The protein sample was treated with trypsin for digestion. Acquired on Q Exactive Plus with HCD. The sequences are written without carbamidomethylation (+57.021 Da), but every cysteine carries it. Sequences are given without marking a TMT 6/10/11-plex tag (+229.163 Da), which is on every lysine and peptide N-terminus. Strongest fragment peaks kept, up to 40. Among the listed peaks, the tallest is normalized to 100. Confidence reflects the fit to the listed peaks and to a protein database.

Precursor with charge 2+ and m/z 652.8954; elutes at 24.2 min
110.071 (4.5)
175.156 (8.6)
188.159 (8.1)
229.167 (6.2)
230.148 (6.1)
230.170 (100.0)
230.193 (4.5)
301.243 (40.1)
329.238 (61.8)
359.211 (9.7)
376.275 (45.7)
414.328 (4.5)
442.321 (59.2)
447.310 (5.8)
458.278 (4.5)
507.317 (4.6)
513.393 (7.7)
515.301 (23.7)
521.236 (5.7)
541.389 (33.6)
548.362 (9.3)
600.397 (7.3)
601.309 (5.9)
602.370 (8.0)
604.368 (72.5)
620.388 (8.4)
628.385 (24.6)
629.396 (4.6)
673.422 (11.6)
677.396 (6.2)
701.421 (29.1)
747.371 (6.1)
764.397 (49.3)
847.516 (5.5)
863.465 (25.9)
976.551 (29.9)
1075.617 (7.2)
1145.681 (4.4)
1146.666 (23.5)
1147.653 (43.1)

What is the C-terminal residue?
Lysine, symbol K.

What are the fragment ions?
376.275 y1 +K
507.317 y2 +M
604.368 y3 +P
764.397 y4 +C
863.465 y5 +V
976.551 y6 +L
329.238 b1 +V
442.321 b2 +L
541.389 b3 +V
701.421 b4 +C
747.371 y4-17
301.243 a1
414.328 a2
513.393 a3
673.422 a4
230.170 cleaved tag

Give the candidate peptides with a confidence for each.
#1 VLVCPMK | almost certain

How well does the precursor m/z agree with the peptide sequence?
The calculated m/z equals 652.8954; accordingly, the error equals +0.1 ppm.

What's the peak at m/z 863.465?
At m/z 863.465: y5, corresponding to the last 5 residues (VCPMK), charge 1+.

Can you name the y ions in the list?
y1, y2, y3, y4, y5 and y6.

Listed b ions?
b1, b2, b3 and b4.